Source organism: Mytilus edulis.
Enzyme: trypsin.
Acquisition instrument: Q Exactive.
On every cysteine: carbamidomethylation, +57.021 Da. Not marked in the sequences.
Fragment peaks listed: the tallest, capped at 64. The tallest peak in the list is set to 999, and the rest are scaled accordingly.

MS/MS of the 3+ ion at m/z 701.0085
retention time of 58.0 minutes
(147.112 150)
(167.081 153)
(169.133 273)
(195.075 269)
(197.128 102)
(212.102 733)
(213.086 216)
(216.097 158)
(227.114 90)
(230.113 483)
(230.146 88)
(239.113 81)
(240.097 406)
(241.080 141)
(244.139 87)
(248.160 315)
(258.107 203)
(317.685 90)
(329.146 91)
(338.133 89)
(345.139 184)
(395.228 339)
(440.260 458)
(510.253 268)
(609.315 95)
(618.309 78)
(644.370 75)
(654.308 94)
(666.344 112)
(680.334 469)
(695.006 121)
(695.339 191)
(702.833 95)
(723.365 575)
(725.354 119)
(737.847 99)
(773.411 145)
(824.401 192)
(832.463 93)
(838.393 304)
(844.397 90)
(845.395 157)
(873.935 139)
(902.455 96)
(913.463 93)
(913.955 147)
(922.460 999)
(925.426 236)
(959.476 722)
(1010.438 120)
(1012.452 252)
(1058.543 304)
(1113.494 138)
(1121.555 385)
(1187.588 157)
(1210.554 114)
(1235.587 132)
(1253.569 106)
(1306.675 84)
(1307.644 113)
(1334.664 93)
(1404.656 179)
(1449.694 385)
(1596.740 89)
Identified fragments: 147.112 (y1), 248.160 (y2), 395.228 (y3), 510.253 (y4), 666.344 (y6), 723.365 (y7), 838.393 (y8), 925.426 (y9), 1012.452 (y10), 1113.494 (y11), 1210.554 (y12), 654.308 (y13++), 1404.656 (y14), 702.833 (y14++), 824.401 (y16++), 873.935 (y17++), 922.460 (y18++), 258.107 (b2), 230.146 (y2-H2O), 913.955 (y18-NH3++), 240.097 (b2-H2O), 241.080 (b2-NH3), 338.133 (b3-NH3), 680.334 (b6-NH3), 737.847 (b15-H2O++), 230.113 (a2), 695.006 (prec-H2O+++), 695.339 (prec-NH3+++), 169.133 (PV-CO internal), 197.128 (PV internal), 244.139 (SR internal), 329.146 (N[Deamidated]GGV internal), 440.260 (PVSR internal)
Peptide candidates:
1) QEPVSRPPPTSSN[Deamidated]GGVDFTK - 99%
Modifications: deamidation on N13
Calculated monoisotopic mass: 2100.0124 Da
Error: -4.1 ppm
Matched intensity: 58%
Cleavages seen: 16 of 19
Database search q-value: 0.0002
Protein match: SLC9A3R1 (MEDL_3036, A0A8S3PUB7)
Measured neutral mass: 2100.004 Da